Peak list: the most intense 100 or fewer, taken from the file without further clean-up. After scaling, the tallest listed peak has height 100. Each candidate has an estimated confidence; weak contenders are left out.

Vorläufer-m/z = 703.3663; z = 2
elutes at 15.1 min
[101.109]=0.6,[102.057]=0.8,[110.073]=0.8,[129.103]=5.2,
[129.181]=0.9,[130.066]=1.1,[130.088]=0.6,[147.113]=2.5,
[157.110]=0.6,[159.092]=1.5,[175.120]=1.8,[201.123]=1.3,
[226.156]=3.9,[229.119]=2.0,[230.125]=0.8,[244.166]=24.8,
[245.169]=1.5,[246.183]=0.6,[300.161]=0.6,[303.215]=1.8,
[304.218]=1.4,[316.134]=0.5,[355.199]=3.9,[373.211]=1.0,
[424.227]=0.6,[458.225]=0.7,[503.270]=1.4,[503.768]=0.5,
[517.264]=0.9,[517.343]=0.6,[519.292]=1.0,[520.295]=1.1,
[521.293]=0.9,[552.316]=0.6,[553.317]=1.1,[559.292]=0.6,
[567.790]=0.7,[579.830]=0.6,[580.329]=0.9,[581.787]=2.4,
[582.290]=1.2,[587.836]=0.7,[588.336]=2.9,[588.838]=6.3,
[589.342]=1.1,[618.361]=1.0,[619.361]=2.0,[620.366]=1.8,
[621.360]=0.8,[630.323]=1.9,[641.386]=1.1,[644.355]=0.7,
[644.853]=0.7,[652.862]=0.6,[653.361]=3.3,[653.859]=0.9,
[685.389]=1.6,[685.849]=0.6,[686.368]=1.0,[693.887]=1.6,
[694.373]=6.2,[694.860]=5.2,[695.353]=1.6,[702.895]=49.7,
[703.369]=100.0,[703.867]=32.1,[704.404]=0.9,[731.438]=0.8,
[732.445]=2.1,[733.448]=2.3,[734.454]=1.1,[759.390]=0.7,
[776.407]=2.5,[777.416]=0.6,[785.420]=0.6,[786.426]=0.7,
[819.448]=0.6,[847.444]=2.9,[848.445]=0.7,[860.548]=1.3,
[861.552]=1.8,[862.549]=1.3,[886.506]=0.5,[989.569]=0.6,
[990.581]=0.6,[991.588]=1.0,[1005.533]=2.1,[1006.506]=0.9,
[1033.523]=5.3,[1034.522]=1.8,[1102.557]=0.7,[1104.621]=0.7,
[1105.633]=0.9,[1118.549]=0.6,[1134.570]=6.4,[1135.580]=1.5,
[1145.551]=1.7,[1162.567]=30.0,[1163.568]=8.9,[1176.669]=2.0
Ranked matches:
1. RKFNTEAWEPK - confident
Bonds covered: 5 of 10
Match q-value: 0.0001
Protein match: Small ribosomal subunit protein uS5 (rps5, Q6LXD3)
Explained peaks:
- imm. K, 101.109
- imm. E, 102.057
- y1-H2O, 129.103
- y1-NH3, 130.088
- y1, 147.113
- imm. W, 159.092
- y2-H2O, 226.156
- y2, 244.166
- y2 13C, 245.169
- y3-H2O, 355.199
- y3, 373.211
- b7^2+, 424.227
- b8^2+, 517.264
- y4, 559.292
- b9^2+, 581.787
- b9^2+ 13C, 582.290
- y5, 630.323
- parent-NH3^2+, 694.860
- parent^2+, 703.369
- parent^2+ 13C, 703.867
- b6-NH3, 759.390
- b6, 776.407
- b6 13C, 777.416
- a7, 819.448
- b7, 847.444
- b7 13C, 848.445
- a8, 1005.533
- b8, 1033.523
- b8 13C, 1034.522
- a9, 1134.570
- a9 13C, 1135.580
- b9-NH3, 1145.551
- b9, 1162.567
- b9 13C, 1163.568

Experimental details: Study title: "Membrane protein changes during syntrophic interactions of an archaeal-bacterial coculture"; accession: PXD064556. Organisms in this study: Nitratidesulfovibrio vulgaris str. Hildenborough and Methanococcus maripaludis S2. Recorded for this sample: treatment: monoculture; material: whole cells; medium: CCMA medium, anaerobic, 37 °C; time: stationary phase. Proteolysis was carried out with trypsin. Recorded with HCD fragmentation (instrument: Orbitrap Exploris 480).